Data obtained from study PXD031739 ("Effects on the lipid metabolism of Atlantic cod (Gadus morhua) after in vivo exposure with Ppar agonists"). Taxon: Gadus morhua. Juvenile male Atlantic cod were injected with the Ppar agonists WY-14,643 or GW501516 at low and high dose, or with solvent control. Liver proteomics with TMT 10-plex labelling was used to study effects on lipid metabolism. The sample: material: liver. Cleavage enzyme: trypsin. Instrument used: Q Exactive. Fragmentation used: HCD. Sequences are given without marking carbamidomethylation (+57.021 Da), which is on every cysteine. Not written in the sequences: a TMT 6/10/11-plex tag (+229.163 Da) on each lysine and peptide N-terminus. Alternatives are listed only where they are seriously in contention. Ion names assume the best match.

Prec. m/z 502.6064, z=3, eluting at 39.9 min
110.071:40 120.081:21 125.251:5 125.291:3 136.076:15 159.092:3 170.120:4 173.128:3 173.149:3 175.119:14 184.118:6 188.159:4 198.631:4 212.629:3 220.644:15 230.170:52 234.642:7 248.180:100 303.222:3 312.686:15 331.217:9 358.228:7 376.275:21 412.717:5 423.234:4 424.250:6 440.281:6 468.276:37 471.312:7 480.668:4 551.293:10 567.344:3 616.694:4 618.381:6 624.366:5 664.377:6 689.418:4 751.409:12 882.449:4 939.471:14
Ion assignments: {"immonium H": 110.071, "immonium F": 120.081, "y1": 175.119, "whole tag": 230.170, "b2^2+": 234.642, "a1": 303.222, "b4^2+": 312.686, "b1": 331.217, "b6-18^2+": 412.717, "y3": 423.234, "a2": 440.281, "b2": 468.276, "y4": 551.293, "b3": 567.344, "b4": 624.366, "y5": 664.377, "y6": 751.409, "y7": 882.449, "y8": 939.471}
Best match: THVGMSIQTFR
Confidence: 99%
Molecular formula: C63[13C]4H109N18[15N]O18S
Theoretical neutral mass: 1504.8023 Da
Precursor error: -3.3 ppm
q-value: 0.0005
Neutral mass: 1504.797 Da
Residues the ladder does not order: T9-F10